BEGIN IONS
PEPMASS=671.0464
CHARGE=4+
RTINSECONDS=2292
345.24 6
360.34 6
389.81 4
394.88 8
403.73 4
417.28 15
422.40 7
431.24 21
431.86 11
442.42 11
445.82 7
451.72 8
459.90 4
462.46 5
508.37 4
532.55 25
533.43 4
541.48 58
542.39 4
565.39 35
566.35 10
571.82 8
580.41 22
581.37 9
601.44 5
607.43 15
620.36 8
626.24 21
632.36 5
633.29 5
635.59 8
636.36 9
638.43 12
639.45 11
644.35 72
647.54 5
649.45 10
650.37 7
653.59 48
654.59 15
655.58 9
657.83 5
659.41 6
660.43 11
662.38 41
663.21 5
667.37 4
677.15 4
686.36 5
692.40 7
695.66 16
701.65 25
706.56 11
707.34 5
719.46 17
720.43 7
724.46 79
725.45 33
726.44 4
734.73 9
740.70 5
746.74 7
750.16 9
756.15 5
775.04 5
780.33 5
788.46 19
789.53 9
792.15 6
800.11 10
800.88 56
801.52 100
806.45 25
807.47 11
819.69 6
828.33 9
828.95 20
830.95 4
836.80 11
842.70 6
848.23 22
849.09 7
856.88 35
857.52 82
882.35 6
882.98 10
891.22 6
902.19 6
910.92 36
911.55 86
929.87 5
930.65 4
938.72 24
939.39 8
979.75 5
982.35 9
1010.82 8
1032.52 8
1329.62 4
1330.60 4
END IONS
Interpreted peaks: 345.24 b1 | 360.34 y3 | 417.28 y4 | 431.24 y8++ | 508.37 b2 | 541.48 y10++ | 565.39 b3 | 566.35 b3 isotope | 580.41 y5 | 581.37 y5 isotope | 626.24 y17+++ | 644.35 b4-H2O | 653.59 b16+++ | 662.38 b4 | 663.21 b4 isotope | 667.37 y6 | 701.65 b18+++ | 706.56 y20+++ or y7-H2O | 719.46 b5 | 720.43 b5 isotope | 724.46 y7 | 725.45 y7 isotope | 734.73 y13++ or b12-H2O++ | 788.46 b6-H2O | 789.53 b6-H2O isotope | 800.11 y14++ | 800.88 b13++ | 806.45 b6 | 807.47 b6 isotope | 828.33 y15++ | 856.88 y16++ | 910.92 b15++ | 938.72 y17++ | 979.75 b16++ | 982.35 y18++ | 1010.82 y19++ | 1329.62 b11 | 1330.60 b11 isotope
Top candidate: (tmt)-DYGPGSYGGMDRDYGHGSYGGQR [99%]
Elemental formula: C111[13C]4H162N33[15N]O39S | Mass error: +0.0 ppm | Explained intensity: 53% | Bonds covered: 17 of 22 | Species: Homo sapiens

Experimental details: The sample was prepared from Homo sapiens. Sample details: run type: fraction series; strain: Jurkat; material: cells; health: T-cell acute lymphoblastic leukemia cell line; time: 4 hours; tmt channels: vehicle (DMSO) x3, ALV1 1 µM, ALV2 1 µM; fraction: 13. Digest: trypsin. Precursors were fragmented using CID; instrument: Orbitrap Fusion Lumos. The fragment scans are low resolution (about ±0.5 m/z).